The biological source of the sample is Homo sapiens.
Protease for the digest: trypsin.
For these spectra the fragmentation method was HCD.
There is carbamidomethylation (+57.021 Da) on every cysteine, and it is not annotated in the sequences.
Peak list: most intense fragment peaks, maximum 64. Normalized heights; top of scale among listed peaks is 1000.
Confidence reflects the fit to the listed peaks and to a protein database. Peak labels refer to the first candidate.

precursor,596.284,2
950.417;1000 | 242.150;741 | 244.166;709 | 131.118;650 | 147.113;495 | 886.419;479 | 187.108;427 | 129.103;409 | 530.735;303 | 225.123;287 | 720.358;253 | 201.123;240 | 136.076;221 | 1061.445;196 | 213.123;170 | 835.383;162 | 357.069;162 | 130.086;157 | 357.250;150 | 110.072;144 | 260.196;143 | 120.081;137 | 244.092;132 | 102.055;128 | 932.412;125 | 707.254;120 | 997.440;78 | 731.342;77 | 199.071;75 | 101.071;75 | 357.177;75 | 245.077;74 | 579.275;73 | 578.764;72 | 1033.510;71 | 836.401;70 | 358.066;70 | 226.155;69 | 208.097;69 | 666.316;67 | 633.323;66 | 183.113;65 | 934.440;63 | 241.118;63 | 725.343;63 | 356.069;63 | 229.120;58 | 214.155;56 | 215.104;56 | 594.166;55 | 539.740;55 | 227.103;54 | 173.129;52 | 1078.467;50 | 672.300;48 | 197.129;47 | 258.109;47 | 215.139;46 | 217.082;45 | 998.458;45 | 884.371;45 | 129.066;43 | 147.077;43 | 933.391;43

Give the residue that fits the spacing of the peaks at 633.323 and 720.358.
Delta = 87.035; match: serine (S) (residue mass 87.032).

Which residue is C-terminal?
Lysine, written K.

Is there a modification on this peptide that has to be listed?
Yes. Modification(s): oxidation on M7.

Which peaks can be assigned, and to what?
y1 +K (147.11), y2 +P (244.17), y3 +L (357.25), y5 +EM[+15.9949] (633.32), y6 +S (720.36), y7 +D (835.38), y8 +D (950.42), y9 +Q (1078.47), y9(2+) (539.74), b2 +LQ (242.15), b3 +D (357.18), y1-H2O (129.10), y1-NH3 (130.09), y2-H2O (226.16), y8-CH4SO (886.42), y8-H2O (932.41), y8-NH3 (933.39), y9-NH3 (1061.45), y9-H2O(2+) (530.74), b2-NH3 (225.12), a2 (214.16), int SE-H2O (199.07), int SE (217.08), int QD (244.09), Imm-Q (101.07), Imm-E (102.06)

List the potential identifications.
* LQDDSEM[+15.9949]LPK (99%)

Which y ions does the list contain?
y1, y2, y3, y5, y6, y7, y8 and y9.

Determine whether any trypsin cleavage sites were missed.
There are none.

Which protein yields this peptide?
Nibrin (NBN, O60934), residues 643 to 652.